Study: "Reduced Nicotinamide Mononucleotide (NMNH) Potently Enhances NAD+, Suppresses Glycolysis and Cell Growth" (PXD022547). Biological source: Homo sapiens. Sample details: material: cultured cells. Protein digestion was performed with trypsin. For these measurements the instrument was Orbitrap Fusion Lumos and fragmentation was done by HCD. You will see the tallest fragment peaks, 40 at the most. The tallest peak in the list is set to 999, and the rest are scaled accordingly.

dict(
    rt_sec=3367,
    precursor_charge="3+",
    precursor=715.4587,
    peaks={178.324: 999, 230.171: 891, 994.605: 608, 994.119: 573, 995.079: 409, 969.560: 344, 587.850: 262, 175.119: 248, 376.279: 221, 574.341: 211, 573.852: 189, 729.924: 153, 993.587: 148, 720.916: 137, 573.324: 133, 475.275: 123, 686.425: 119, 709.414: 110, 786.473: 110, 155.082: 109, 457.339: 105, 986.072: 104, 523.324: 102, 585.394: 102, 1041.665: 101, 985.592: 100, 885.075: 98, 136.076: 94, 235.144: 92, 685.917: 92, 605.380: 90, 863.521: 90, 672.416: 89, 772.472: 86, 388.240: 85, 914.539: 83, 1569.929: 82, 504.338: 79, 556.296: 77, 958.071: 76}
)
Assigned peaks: 376.279 = y1, 504.338 = y2, 457.339 = b2, 585.394 = b3, 1041.665 = b7, 885.075 = b11 2+, 230.171 = whole tag
Proposed peptides:
* K[TMT6plex]VQTILEK[TMT6plex]LEQK[TMT6plex] (75%)
* [TMT6plex]-KVQTILEK[TMT6plex]LEQK[TMT6plex] (5%)